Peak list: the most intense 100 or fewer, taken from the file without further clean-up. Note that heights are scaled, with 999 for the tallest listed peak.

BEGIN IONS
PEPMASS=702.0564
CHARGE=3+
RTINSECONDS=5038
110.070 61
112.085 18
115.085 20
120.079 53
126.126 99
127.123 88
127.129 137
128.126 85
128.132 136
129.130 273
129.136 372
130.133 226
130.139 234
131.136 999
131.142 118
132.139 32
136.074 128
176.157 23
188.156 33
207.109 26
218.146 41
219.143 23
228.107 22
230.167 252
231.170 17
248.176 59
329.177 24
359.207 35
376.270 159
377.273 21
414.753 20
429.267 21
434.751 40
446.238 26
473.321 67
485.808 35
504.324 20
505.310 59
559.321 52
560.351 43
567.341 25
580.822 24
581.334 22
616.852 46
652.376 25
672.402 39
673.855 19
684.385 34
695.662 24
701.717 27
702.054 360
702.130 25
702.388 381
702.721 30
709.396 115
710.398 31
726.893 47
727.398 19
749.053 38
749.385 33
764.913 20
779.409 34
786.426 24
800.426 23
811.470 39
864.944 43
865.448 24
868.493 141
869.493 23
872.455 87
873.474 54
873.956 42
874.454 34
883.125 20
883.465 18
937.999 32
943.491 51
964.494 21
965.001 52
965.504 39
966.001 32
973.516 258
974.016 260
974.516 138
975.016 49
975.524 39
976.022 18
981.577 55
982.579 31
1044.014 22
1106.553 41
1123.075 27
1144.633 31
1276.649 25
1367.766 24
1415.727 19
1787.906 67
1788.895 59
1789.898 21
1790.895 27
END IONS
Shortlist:
  [TMT6plex]-ESLLRGIYAYGFEK[TMT6plex]: very high, 99%
PTMs: a TMT 6/10/11-plex tag on the N-terminus and a TMT 6/10/11-plex tag on K14 | Theoretical neutral mass: 2103.1770 Da | Share of listed intensity explained: 72% | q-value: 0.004 | Observed mass: 2103.147 Da
Annotated peaks: 112.085: Imm-R-NH3, 120.079: Imm-F, 126.126: reporter, 127.123: reporter, 127.129: reporter, 128.126: reporter, 128.132: reporter, 129.130: reporter, 129.136: reporter, 130.133: reporter, 130.139: reporter, 131.136: reporter, 131.142: reporter, 132.139: reporter isotope, 136.074: Imm-Y, 230.167: whole tag, 231.170: whole tag isotope, 359.207: b1, 376.270: y1, 377.273: y1 isotope, 414.753: b5^2+, 434.751: b6-NH3^2+, 446.238: b2, 505.310: y2, 559.321: b3, 581.334: b8^2+, 616.852: b9^2+, 652.376: y3, 672.402: b4, 702.054: p^3+, 702.388: p^3+ isotope, 702.721: p^3+ 2nd isotope, 709.396: y4, 710.398: y4 isotope, 726.893: b11^2+, 727.398: b11^2+ isotope, 764.913: y11-NH3^2+, 800.426: b12^2+, 811.470: b5-NH3, 864.944: b13^2+, 865.448: b13^2+ isotope, 868.493: b6-NH3, 869.493: b6-NH3 isotope, 872.455: y5, 873.474: y13^2+, 943.491: y6, 981.577: b7-NH3, 982.579: b7-NH3 isotope, 1106.553: y7, 1144.633: b8-NH3, 1276.649: y9, 1415.727: y10-NH3

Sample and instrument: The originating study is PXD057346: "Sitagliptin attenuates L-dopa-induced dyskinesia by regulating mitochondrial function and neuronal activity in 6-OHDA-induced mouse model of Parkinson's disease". Taxonomy: Mus musculus. Experimental condition: run type: fraction series; material: striatum; mixed conditions: vehicle + L-dopa and sitagliptin + L-dopa; fraction: fraction 01. Digestion of the proteins employed trypsin. Instrument and fragmentation method: Orbitrap Exploris 240, HCD.